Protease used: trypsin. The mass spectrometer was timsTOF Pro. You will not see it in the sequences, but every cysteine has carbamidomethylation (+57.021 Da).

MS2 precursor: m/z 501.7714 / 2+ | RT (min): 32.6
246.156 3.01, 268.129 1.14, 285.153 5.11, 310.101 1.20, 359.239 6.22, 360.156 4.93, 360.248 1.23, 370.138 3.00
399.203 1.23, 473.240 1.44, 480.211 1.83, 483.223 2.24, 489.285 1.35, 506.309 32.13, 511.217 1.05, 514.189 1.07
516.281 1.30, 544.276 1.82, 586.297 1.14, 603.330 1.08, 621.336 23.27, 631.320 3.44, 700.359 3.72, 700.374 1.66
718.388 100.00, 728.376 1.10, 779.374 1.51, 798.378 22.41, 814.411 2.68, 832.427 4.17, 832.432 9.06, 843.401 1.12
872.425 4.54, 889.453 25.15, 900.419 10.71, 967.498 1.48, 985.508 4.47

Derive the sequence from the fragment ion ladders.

The precursor ion (m/z 501.7714, charge 2+) has a neutral mass of 1001.528 Da.

y ions, from the C-terminus, starting at water plus a proton (19.018):
y2 246.156: +227.138 = a gap, perhaps A + R, or L/I + N, or Q + V
y3 359.239: +113.083 = L/I
y4 506.309: +147.070 = F
y5 621.336: +115.027 = D
y6 718.388: +97.052 = P
y7 832.432: +114.044 = N
y8 889.453: +57.021 = G
Last y -> MH+ (whole peptide): 113.08 = L/I

The steps fix LGNPDFL[227.138], where a mass stands for residues that they leave open. Mass does not tell L from I, so L stands for either.

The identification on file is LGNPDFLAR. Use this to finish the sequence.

227.138 = AR (calculated 227.138)
Total: 1001.529 Da calculated, 1001.528 Da from the precursor.

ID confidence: firm, 99%
Assigned peaks:
- y2, 246.156
- b3-NH3, 268.129
- b3, 285.153
- y3, 359.239
- internal PDF, 360.156
- internal PDFL, 473.240
- b5-NH3, 480.211
- y4-NH3, 489.285
- y4, 506.309
- internal PDFLA, 544.276
- y5-H2O, 603.330
- y5, 621.336
- y6-H2O, 700.374
- y6, 718.388
- y7, 832.432
- y8-NH3, 872.425
- y8, 889.453